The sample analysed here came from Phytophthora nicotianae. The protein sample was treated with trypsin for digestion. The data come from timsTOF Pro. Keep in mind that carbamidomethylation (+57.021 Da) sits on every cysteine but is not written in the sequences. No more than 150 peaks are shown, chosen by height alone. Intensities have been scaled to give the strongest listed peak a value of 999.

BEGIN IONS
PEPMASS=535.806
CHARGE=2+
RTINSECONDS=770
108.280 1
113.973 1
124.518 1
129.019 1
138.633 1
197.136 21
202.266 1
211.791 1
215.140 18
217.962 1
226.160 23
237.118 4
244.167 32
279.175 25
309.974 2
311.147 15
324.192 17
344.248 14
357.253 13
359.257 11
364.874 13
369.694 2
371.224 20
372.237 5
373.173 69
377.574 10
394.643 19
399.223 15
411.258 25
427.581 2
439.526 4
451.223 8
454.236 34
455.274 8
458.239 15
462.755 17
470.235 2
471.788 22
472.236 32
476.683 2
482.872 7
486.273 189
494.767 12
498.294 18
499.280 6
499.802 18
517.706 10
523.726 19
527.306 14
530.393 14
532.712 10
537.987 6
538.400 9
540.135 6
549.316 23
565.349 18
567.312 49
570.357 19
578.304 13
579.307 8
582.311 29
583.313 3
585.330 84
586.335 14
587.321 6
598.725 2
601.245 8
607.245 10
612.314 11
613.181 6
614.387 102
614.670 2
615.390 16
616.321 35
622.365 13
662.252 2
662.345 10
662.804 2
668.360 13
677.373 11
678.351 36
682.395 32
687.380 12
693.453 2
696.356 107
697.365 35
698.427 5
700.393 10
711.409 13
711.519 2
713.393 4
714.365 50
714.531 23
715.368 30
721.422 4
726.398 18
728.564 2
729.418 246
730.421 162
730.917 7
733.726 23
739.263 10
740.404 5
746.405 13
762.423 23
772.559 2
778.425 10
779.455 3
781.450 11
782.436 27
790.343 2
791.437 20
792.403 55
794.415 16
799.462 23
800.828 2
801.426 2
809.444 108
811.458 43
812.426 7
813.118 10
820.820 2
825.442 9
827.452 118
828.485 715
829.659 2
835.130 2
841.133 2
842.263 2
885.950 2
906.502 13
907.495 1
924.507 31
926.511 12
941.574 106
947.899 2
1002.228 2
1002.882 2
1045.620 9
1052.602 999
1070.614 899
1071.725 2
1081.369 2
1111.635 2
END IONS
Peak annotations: a2 (215.140); y2 (244.167); b3-H2O (324.192); y3 (357.253); int. DKE (373.173); b8-NH3(2+) (454.236); b8(2+) (462.755); precursor-NH3(2+) (527.306); b5-H2O (567.312); b5 (585.330); b5 M+1 (586.335); y5 (614.387); y5 M+1 (615.390); b6-H2O (696.356); b6-H2O M+1 (697.365); y6-H2O (711.409); b6 (714.365); b6 M+1 (715.368); y6 (729.418); y6 M+1 (730.421); a7 (799.462); b7-H2O (809.444); y7-NH3 (811.458); b7 (827.452); y7 (828.485); b8-H2O (906.502); b8 (924.507); y8 (941.574); precursor (1070.614)
Sequences that fit:
  ELVDKELPK (almost certain)
PTMs: none; Elemental formula: C48H83N11O16; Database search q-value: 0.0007